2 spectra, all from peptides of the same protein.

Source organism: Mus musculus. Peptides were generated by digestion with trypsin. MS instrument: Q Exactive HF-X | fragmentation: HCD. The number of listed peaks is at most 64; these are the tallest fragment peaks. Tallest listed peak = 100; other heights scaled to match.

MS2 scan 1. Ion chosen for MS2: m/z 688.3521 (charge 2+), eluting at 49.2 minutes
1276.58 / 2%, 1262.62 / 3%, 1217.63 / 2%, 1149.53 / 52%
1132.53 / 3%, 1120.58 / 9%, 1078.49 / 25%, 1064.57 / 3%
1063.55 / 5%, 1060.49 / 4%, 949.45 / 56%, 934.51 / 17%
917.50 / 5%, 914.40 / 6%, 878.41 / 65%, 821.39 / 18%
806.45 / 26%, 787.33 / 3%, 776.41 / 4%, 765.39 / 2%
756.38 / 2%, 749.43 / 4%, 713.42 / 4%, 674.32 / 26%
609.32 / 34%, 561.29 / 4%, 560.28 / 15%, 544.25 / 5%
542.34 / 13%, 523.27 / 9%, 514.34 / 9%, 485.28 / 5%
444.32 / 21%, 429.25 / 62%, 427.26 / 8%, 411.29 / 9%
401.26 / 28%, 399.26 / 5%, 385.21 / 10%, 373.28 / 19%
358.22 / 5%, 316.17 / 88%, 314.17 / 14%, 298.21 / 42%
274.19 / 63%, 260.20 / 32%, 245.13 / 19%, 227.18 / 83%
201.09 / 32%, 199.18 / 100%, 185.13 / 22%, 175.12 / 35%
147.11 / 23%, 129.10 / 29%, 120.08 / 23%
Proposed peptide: LLAEAGFNGNDVR
Confidence: 0.99
Lower-ranked matches: none close
Peak labels: y1 at 175.12 | y2 at 274.19 | y5 at 560.28 | y6 at 674.32 | y7 at 821.39 | y8 at 878.41 | y9 at 949.45 | y10 at 1078.49 | y11 at 1149.53 | y12 at 1262.62 | b2 at 227.18 | b3 at 298.21 | b4 at 427.26 | y10-H2O at 1060.49 | a2 at 199.18 | a4 at 399.26 | int. LA at 185.13 | int. AE at 201.09 | int. LAE at 314.17 | int. LAEA at 385.21 | imm. F at 120.08

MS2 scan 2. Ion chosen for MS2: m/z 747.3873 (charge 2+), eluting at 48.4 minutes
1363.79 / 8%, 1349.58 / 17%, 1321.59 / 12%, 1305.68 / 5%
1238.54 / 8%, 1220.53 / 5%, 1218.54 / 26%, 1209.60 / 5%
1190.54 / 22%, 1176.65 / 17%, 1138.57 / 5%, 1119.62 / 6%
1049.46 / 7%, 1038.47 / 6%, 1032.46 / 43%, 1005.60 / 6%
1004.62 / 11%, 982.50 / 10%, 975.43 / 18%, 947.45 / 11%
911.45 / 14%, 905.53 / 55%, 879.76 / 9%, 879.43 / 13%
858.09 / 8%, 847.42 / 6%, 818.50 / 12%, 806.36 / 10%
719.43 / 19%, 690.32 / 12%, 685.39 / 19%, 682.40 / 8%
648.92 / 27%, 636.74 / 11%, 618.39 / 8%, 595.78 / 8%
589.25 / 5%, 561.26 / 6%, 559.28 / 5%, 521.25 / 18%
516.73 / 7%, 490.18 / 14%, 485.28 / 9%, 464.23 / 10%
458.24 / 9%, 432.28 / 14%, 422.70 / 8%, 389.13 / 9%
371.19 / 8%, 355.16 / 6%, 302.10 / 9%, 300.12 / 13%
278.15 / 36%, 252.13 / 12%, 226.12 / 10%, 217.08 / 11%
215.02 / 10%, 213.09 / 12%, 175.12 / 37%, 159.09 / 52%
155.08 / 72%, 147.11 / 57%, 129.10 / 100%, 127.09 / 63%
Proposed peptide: TSEGDVSVTSVSVVK
Confidence: 0.99
Lower-ranked matches: none close
Peak labels: y1 at 147.11 | y4 at 432.28 | y6 at 618.39 | y7 at 719.43 | y8 at 818.50 | y9 at 905.53 | y11 at 1119.62 | y12 at 1176.65 | y13 at 1305.68 | b5 at 490.18 | b6 at 589.25 | y1-H2O at 129.10 | b3-H2O at 300.12 | int. EGD at 302.10 | int. SEGD at 389.13
Probable co-eluting peptide: TRAETMGPMGWMK, charge 2, m/z 748.35; its peaks: y2 at 278.15 | b4 at 458.24 | y4 at 521.25 | b5 at 559.28 | b6 at 690.32 | b9 at 975.43 | b10 at 1032.46 | b11 at 1218.54 | y11 at 1238.54 | b12 at 1349.58

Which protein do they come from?
RecQ-like DNA helicase BLM (Blm, O88700).

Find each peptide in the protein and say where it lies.
TSEGDVSVTSVSVVK (41-55), LLAEAGFNGNDVR (415-427).

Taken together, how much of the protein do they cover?
Of the 1416 residues in the protein, the peptides cover 28, or 2%.